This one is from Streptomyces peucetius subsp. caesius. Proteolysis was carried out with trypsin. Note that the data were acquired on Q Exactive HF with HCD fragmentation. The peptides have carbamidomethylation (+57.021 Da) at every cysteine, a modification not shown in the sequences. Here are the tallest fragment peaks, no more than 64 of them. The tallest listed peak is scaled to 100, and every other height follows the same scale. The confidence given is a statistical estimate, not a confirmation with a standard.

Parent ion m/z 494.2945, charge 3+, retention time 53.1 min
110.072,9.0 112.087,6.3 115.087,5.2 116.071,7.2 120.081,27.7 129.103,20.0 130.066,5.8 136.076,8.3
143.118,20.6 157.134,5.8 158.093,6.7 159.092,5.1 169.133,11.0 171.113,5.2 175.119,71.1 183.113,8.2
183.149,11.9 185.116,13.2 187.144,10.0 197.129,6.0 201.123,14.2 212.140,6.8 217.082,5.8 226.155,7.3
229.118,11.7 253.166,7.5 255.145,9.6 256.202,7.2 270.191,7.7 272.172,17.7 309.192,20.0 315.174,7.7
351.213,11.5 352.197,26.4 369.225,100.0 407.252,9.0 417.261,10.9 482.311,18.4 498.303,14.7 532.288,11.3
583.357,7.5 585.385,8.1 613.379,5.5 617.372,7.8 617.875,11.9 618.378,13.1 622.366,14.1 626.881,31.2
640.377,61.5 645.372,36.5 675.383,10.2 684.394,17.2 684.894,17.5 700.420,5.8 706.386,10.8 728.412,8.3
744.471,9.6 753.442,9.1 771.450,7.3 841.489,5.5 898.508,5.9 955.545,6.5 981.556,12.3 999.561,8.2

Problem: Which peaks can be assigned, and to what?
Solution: y(3) (369.225) | y(1) (175.119) | y(6) (640.377) | b(5) (645.372) | y(11)++ (626.881) | F immonium (120.081) | y(3)-NH3 (352.197) | y(4) (482.311) | y(2) (272.172) | y(12)++ isotope (684.894) | y(12)++ (684.394) | b(4) (498.303) | a(2) (201.123) | y(6)-H2O (622.366) | y(3)++ (185.116) | y(11)-H2O++ isotope (618.378) | b(9)-H2O (981.556) | y(11)-H2O++ (617.875) | b(2) (229.118) | y(3)-H2O (351.213) | internal DIRF (532.288) | internal PV-CO (169.133) | internal IRF (417.261) | y(12)-H2O++ (675.383) | y(2)-NH3 (255.145) | b(9) (999.561) | internal IR (270.191) | y(5) (583.357) | y(1)-NH3 (158.093) | R-NH3 immonium (112.087) | internal PV (197.129) | b(8) (898.508) | b(7) (841.489)

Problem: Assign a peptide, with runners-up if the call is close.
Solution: IDIRFPVGTIPPR
Confidence: near certain